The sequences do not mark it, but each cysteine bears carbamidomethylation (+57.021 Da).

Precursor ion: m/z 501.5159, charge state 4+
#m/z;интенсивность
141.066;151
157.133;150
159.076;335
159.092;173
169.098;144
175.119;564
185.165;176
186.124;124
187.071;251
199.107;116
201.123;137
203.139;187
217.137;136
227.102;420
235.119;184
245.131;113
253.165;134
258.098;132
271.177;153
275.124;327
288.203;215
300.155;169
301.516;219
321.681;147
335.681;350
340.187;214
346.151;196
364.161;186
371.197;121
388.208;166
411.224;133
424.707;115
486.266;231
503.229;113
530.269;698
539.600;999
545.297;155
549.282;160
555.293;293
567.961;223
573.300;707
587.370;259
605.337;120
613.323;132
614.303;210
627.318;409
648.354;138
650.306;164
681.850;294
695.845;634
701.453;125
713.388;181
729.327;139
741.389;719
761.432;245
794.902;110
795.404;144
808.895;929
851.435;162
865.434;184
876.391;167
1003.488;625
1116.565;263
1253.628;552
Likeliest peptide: IRSESPAFDLHHPEIAAL (prob. 99%)
PTMs: none
Molecular formula: C90H139N25O27
Mass error: +3.6 ppm
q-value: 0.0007
From protein: Cytochrome c oxidase subunit 1 (ctaD, A0ABY6I7G4)
Location: 541-558
Observed mass: 2002.034 Da
Specificity: one end was not made by the enzyme
Order taken from the database: I1-E4, F8-D9, P13-E14, A17-L18
Explained peaks: int PA 169.098, int PE-CO 199.107, y2 203.139, int PE 227.102, int HP 235.119, b2-NH3 253.165, int HH 275.124, b6++ 335.681, int PEI 340.187, int HPE-H2O 346.151, int HPE 364.161, b7++ 371.197, int LHH 388.208, int PEIA 411.224, b4 486.266, b14+++ 539.600, b5-H2O 555.293, b5 573.300, b11++ 627.318, b12++ 695.845, b7 741.389, b14++ 808.895, b15++ 865.434, b9 1003.488, b10 1116.565, b11 1253.628

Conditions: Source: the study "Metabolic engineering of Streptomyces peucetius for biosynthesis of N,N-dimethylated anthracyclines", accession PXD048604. The sample under study is from Streptomyces peucetius subsp. caesius. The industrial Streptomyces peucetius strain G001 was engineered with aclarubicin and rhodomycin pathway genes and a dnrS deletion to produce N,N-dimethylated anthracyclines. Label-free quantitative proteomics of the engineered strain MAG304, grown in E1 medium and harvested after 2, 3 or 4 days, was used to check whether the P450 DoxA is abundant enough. Digest: trypsin. Acquired on Q Exactive HF with HCD.